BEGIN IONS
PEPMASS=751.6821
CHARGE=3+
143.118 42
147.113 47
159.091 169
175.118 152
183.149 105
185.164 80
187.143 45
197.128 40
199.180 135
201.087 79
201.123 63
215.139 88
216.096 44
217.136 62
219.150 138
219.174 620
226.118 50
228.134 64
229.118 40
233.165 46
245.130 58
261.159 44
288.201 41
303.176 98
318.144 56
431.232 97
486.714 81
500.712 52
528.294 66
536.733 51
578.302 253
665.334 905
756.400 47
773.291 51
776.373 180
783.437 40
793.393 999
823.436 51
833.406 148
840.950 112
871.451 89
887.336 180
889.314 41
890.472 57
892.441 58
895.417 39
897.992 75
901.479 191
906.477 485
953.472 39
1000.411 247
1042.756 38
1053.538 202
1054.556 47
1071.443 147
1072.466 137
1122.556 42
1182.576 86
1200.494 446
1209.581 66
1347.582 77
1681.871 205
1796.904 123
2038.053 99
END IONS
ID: MAHC[+57.0215]C[+57.0215]LGGLAEFLQSFQQR (99%)
Modified residues: carbamidomethylation on C4 and carbamidomethylation on C5 | Theoretical neutral mass: 2252.0289 Da | Cleavages seen: 12 of 18 | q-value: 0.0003 | Protein match: Exocyst complex component 3-like protein 2 (EXOC3L2, Q2M3D2) | Position in protein: 477-495
Marked peaks:
y1+: 175.118
internal AE: 201.087
internal QS: 216.096
internal LGG: 228.134
internal FL-CO: 233.165
internal FL: 261.159
y2+: 303.176
y3+: 431.232
b9++: 500.712
y4+: 578.302
y5+: 665.334
b6+: 773.291
y6-NH3+: 776.373
y6+: 793.393
b8+: 887.336
y7+: 906.477
b9+: 1000.411
y8+: 1053.538
b10+: 1071.443
y9+: 1182.576
b11+: 1200.494
b12+: 1347.582

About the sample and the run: Organism of origin: Homo sapiens. Conditions of this sample: material: kidney glomeruli (laser-microdissected, FFPE biopsy); clinical group: membranous nephropathy. Proteins were cut into peptides with trypsin. The instrument used was Q Exactive.